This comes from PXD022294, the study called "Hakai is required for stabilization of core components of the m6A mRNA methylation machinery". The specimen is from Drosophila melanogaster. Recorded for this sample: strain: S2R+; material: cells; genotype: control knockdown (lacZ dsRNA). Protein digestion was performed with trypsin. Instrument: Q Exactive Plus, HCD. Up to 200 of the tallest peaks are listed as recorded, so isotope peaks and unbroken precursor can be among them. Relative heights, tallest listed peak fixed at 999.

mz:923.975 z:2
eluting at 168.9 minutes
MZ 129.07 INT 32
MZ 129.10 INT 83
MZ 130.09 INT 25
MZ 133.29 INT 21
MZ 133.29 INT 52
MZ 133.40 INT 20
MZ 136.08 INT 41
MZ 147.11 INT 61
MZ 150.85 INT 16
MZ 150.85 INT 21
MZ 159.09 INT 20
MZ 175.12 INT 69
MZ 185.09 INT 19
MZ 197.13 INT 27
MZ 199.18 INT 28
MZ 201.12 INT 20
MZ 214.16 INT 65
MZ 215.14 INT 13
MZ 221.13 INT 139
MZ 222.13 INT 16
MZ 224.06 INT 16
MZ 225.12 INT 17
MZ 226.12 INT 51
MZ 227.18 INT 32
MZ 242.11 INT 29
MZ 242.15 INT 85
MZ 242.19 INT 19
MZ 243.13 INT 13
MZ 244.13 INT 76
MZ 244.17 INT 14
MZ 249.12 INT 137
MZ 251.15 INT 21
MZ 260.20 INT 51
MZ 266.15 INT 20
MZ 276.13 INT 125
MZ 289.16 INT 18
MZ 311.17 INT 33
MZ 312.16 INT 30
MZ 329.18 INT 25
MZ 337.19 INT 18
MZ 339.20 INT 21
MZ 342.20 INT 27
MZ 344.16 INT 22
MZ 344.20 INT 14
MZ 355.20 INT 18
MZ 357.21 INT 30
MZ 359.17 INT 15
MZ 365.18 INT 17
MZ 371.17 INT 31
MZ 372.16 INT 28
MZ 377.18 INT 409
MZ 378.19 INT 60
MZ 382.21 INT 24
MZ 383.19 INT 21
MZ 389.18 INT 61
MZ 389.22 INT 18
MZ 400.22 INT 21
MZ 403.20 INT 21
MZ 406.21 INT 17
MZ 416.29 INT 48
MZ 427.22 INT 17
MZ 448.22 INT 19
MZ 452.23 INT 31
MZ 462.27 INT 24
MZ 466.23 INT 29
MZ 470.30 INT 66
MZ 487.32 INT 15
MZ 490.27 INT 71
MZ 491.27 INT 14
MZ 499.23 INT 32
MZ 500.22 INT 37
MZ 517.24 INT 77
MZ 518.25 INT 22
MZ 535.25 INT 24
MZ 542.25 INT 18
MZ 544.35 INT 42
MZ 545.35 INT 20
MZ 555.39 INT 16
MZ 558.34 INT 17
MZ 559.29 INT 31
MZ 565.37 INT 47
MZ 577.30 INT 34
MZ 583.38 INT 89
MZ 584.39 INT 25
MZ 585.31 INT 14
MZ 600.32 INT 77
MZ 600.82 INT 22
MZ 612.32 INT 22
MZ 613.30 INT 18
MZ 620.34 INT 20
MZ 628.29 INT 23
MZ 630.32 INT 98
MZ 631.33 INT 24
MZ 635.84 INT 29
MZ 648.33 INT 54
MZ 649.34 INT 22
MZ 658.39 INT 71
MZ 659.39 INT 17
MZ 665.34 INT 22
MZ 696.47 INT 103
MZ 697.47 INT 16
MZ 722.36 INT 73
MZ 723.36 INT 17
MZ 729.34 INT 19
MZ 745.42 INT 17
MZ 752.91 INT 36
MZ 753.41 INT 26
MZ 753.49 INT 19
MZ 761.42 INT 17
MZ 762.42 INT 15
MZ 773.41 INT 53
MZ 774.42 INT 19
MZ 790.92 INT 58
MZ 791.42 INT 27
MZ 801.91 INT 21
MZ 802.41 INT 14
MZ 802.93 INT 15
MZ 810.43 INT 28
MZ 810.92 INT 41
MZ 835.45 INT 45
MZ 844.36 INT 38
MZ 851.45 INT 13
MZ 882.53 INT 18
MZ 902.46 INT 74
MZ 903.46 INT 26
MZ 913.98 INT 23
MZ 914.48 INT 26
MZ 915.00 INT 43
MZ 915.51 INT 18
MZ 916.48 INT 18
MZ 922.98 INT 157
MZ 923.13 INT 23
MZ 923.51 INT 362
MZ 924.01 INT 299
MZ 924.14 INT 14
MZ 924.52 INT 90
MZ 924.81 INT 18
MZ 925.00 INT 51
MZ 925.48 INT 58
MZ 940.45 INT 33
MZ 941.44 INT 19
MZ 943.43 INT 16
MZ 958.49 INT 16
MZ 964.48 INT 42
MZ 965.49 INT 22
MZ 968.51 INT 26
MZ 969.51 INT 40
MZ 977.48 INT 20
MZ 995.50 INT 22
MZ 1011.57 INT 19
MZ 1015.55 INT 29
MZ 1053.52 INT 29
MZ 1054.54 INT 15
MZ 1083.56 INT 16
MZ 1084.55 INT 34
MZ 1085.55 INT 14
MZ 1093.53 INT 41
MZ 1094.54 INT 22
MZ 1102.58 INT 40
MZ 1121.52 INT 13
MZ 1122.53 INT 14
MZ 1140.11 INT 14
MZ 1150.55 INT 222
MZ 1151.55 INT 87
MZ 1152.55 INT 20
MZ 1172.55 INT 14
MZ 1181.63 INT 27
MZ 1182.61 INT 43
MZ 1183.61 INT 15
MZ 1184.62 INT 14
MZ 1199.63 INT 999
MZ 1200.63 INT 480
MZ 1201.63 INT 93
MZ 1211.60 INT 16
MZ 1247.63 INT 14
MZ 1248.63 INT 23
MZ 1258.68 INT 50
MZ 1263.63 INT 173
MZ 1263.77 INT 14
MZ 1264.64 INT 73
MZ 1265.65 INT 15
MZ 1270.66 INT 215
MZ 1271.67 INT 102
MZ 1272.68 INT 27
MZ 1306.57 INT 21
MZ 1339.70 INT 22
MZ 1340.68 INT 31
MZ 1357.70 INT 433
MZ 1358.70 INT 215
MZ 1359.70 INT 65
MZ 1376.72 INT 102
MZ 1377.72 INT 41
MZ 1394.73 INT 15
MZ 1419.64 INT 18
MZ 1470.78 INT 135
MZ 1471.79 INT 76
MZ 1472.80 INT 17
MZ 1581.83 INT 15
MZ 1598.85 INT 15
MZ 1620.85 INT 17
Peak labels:
147.11 y1 +K
260.20 y2 +L
416.29 y4 +GV
487.32 y5 +A
544.35 y6 +G
658.39 y7 +N
773.41 y8 +D
902.46 y9 +E
1015.55 y10 +L
1102.58 y11 +S
1199.63 y12 +P
600.32 y12++
1270.66 y13 +A
635.84 y13++
1357.70 y14 +S
1470.78 y15 +I
249.12 b2 +TF
377.18 b3 +Q
490.27 b4 +I
577.30 b5 +S
648.33 b6 +A
129.10 y1-H2O
130.09 y1-NH3
242.19 y2-H2O
470.30 y5-NH3
1181.63 y12-H2O
1182.61 y12-NH3
1339.70 y14-H2O
790.92 y16-H2O++
359.17 b3-H2O
559.29 b5-H2O
630.32 b6-H2O
1172.55 b11-NH3
221.13 a2
462.27 a4
620.34 a6
129.07 internal GA
185.09 internal PS
201.12 internal IS
214.16 internal QI-CO
215.14 internal LE-CO
225.12 internal LE-H2O
242.15 internal QI
243.13 internal LE
276.13 internal FQ
311.17 internal QIS-H2O
329.18 internal QIS
389.22 internal FQI
400.22 internal QISA
427.22 internal PSLE
542.25 internal PSLED
222.13 a2 isotope
378.19 b3 isotope
491.27 b4 isotope
545.35 y6 isotope
600.82 y12++ isotope
631.33 b6-H2O isotope
649.34 b6 isotope
659.39 y7 isotope
774.42 y8 isotope
791.42 y16-H2O++ isotope
903.46 y9 isotope
1183.61 y12-NH3 isotope
1184.62 y12-NH3 2nd isotope
1200.63 y12 isotope
1201.63 y12 2nd isotope
1271.67 y13 isotope
1358.70 y14 isotope
1359.70 y14 2nd isotope
1471.79 y15 isotope
1472.80 y15 2nd isotope
Match: TFQISAPSLEDNGAGVLK
Estimated probability: 90%
PTMs: none
Elemental formula: C81H131N21O28
Monoisotopic mass: 1845.9472 Da
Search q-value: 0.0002
Source protein: Muscle-specific protein 300 kDa (Msp300, M9MRD1)
Protein positions: 9340-9357
Species: Drosophila melanogaster
Measured neutral mass: 1845.935 Da
Residues the ladder does not order: T1-F2, G15-V16